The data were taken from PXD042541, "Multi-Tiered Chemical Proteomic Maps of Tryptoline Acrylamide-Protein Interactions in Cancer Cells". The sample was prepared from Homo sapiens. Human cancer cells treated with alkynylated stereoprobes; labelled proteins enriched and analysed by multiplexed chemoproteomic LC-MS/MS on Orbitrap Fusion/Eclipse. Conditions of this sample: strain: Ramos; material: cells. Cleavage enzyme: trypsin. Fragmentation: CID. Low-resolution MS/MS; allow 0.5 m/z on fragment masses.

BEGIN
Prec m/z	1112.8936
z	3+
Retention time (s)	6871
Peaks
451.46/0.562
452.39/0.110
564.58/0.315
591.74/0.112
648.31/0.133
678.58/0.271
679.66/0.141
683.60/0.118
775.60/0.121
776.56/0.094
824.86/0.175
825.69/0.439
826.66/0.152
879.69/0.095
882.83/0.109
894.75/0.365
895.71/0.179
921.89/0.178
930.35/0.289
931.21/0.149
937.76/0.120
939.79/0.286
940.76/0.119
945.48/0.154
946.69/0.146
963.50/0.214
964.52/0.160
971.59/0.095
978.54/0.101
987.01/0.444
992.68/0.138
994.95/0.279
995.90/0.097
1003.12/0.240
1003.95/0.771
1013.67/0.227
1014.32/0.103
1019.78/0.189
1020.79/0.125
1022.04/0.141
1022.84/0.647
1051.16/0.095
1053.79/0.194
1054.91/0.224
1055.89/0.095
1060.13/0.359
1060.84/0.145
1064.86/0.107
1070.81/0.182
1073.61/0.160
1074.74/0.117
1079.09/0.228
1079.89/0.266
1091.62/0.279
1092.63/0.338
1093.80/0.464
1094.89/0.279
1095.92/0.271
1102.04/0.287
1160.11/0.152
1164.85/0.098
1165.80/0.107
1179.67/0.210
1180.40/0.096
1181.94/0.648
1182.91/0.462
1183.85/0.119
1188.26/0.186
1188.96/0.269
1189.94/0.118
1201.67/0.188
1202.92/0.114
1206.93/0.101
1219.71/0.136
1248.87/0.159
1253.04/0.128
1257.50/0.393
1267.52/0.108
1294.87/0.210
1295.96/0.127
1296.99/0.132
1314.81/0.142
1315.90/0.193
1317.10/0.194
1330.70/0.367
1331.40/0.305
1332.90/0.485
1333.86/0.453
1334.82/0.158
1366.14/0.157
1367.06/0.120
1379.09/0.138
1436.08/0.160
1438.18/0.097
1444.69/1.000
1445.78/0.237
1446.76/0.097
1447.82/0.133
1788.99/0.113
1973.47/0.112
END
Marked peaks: y(1) +K(+304.21) at 451.46, y(2) +L at 564.58, y(3) +N at 678.58, y(4) +F at 825.69, y(5) +N at 939.79, y(6) +N at 1053.79, y(8) +AG at 1181.94, y(8)^2 at 591.74, y(9) +I at 1294.87, y(10)^2 +A at 683.60, y(12)^2 +AL at 775.60, y(16)^2 at 1003.12, b(9) at 963.50, b(11) +GA at 1091.62, b(13) +GA at 1219.71, b(14) +I at 1332.90, b(18)^2 at 894.75, b(19)^2 +A at 930.35, y(7)-NH3 at 1093.80, y(8)-NH3 at 1164.85, b(9)-H2O at 945.48, b(11)-H2O at 1073.61, b(13)-H2O at 1201.67, y(1) iso1 at 452.39, y(3) iso1 at 679.66, y(4) iso1 at 826.66, y(5) iso1 at 940.76, b(9) iso1 at 964.52, b(11)-H2O iso1 at 1074.74, y(7)-NH3 iso1 at 1094.89, y(8) iso1 at 1182.91, y(9) iso1 at 1295.96, b(14) iso1 at 1333.86
Best match: TSGSDEEQEGAGAINQNVALAIAGNNFNLK(+304.21), high
Molecular formula: C134[13C]7H227N39[15N]2O52
Intensity explained: 39%
Cleavages seen: 15 of 29
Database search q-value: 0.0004
Protein's organism: Homo sapiens
Observed mass: 3335.659 Da